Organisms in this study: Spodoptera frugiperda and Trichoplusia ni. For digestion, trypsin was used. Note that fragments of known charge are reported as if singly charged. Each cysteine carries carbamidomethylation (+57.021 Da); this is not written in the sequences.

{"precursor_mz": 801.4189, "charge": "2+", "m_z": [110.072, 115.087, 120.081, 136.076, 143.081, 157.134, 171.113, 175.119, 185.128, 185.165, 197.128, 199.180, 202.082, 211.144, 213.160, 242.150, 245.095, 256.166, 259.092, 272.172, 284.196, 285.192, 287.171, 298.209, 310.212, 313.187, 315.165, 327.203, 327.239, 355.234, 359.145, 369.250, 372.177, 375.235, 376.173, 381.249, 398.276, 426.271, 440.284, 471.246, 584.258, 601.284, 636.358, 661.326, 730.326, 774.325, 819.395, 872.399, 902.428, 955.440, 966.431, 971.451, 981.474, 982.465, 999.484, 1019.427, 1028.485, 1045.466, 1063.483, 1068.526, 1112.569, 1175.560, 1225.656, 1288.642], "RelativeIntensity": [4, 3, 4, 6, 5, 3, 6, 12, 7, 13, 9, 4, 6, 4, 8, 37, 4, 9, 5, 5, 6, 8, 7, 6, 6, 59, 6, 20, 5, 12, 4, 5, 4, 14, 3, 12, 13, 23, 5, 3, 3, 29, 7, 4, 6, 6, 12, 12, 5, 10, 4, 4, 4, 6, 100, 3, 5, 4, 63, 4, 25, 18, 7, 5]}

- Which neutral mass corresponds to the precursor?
  Applying (m/z − 1.00728) × 2 yields 1600.823 Da.

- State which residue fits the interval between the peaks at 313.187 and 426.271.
  It works out to 113.084, which fits leucine or isoleucine (L/I) (residue mass 113.084).

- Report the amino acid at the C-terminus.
  It is arginine (R).

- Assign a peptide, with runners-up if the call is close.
  1) AAVAILPM(ox)GTGNDLSR 0.99

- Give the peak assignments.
  175.119 = y1; 375.235 = y3; 661.326 = y6; 819.395 = y8; 966.431 = y9; 1063.483 = y10; 143.081 = b2; 242.150 = b3; 313.187 = b4; 426.271 = b5; 1112.569 = b12; 902.428 = y9-CH4SO; 999.484 = y10-CH4SO; 1045.466 = y10-H2O; 1225.656 = y12-CH4SO; 115.087 = a2; 285.192 = a4; 398.276 = a5; 284.196 = int VAI; 355.234 = int AVAI

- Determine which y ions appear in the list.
  y1, y3, y6, y8, y9 and y10.

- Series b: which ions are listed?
  b2, b3, b4, b5 and b12.

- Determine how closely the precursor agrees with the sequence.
  Theory gives m/z 801.4194; the error is then -0.7 ppm.

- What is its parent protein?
  Diacylglycerol kinase (SFRICE_020505, A0A2H1V771, Spodoptera frugiperda), residues 426 to 441; the same sequence is also encoded elsewhere (other genes: 2).